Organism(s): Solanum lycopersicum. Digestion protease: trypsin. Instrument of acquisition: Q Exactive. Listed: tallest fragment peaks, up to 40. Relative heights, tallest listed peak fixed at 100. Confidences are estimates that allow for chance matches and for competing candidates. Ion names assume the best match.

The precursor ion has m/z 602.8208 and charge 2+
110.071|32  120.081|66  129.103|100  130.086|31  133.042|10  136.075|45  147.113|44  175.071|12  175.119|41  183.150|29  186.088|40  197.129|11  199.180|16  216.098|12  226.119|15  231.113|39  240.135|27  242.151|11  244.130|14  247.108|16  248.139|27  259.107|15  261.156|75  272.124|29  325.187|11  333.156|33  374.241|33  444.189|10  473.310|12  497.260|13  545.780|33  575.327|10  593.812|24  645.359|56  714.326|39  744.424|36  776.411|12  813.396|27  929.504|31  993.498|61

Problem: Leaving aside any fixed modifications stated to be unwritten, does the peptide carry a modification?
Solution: No modifications to list.

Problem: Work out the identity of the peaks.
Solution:
m/z 147.11: y1
m/z 261.16: y2
m/z 374.24: y3
m/z 473.31: y4
m/z 645.36: y6
m/z 744.42: y7
m/z 929.50: y9
m/z 333.16: b3
m/z 129.10: y1-H2O
m/z 130.09: y1-NH3
m/z 244.13: y2-NH3
m/z 259.11: b2-NH3
m/z 444.19: b4-NH3
m/z 714.33: b7-H2O
m/z 813.40: b8-H2O
m/z 248.14: a2
m/z 593.81: parent-H2O(2+)
m/z 186.09: int. GQ
m/z 272.12: int. VGD
m/z 120.08: imm. F

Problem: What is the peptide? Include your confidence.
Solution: QFGQVGDVINK [almost certain, 99%]

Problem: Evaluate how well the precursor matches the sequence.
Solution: Expected m/z 602.8197; deviation +1.9 ppm.

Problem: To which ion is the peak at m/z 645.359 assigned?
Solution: The annotation at m/z 645.359 is y6, which stands for the last 6 residues (GDVINK), charge 1+.

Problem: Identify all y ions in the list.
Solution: y1, y2, y3, y4, y6, y7 and y9.

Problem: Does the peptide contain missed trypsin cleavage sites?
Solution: Zero.